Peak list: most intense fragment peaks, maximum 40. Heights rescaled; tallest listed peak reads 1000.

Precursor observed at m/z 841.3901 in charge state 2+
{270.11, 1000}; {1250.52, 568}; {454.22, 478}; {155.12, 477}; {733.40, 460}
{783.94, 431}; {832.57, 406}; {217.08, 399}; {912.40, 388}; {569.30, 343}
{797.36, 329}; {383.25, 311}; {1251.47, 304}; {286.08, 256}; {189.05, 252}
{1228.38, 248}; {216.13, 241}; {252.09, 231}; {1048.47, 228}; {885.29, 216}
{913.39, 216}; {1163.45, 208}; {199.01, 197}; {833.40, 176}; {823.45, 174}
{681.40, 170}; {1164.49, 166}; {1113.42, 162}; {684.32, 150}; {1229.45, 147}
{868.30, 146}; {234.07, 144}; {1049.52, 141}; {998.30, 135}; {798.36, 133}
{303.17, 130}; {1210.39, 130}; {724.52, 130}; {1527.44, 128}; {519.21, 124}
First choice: DTSQSDK[Label:13C(6)15N(2)]DLDDALDK[Label:13C(6)15N(2)] (0.99)
Theoretical neutral mass: 1680.7661 Da | Error: -0.3 ppm | Backbone bonds with an ion: 13 of 14 | Source protein: Calpastatin (CAST, P20810) | Protein positions: 559-573 | Protein's organism: Homo sapiens | Stretches of unproven order: S3-Q4
Marked peaks:
* 155.12 = y1+
* 189.05 = a2+
* 199.01 = b2-H2O+
* 217.08 = b2+
* 252.09 = y2-H2O+
* 270.11 = y2+
* 286.08 = b3-H2O+
* 383.25 = y3+
* 454.22 = y4+
* 519.21 = b5+
* 569.30 = y5+
* 684.32 = y6+
* 724.52 = y13-H2O++
* 733.40 = y13++
* 783.94 = y14++
* 797.36 = y7+
* 798.36 = y7+ 13C
* 832.57 = precursor-H2O++
* 868.30 = b8-NH3+
* 885.29 = b8+
* 912.40 = y8+
* 913.39 = y8+ 13C
* 998.30 = b9+
* 1048.47 = y9+
* 1049.52 = y9+ 13C
* 1113.42 = b10+
* 1163.45 = y10+
* 1164.49 = y10+ 13C
* 1210.39 = b11-H2O+
* 1228.38 = b11+
* 1229.45 = b11+ 13C
* 1250.52 = y11+
* 1251.47 = y11+ 13C

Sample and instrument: The sample comes from Homo sapiens. Acquisition instrument: Orbitrap Fusion. Fragment m/z values are accurate only to about 0.5.